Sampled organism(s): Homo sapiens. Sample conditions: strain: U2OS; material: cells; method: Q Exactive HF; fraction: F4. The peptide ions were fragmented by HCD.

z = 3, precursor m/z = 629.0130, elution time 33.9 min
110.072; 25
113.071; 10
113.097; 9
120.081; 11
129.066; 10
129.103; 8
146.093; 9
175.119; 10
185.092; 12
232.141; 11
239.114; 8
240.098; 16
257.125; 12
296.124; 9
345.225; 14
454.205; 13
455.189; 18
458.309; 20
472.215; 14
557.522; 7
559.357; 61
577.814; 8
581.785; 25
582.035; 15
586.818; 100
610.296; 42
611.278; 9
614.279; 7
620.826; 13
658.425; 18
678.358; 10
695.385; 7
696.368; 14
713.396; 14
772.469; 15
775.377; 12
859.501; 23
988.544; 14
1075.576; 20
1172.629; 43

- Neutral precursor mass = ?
  By the relation M = (m/z − 1.00728) × 3, M is 1884.017 Da.

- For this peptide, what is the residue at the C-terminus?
  R (arginine).

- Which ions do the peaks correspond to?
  {"175.119": "y1", "185.092": "internal-PS", "232.141": "y2", "345.225": "y3", "458.309": "y4", "559.357": "y5", "577.814": "y11-H2O²⁺", "586.818": "y11²⁺", "614.279": "internal-PSESNV", "658.425": "y6", "772.469": "y7", "859.501": "y8", "988.544": "y9", "1075.576": "y10", "1172.629": "y11"}

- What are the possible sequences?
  {"DIDKIKPSESNVTILGR": "90%"}

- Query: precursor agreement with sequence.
  Calc. m/z 629.0178, error -7.7 ppm.

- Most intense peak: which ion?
  The ion at m/z 586.818 is y11²⁺, corresponding to the last 11 residues (PSESNVTILGR), charge 2+.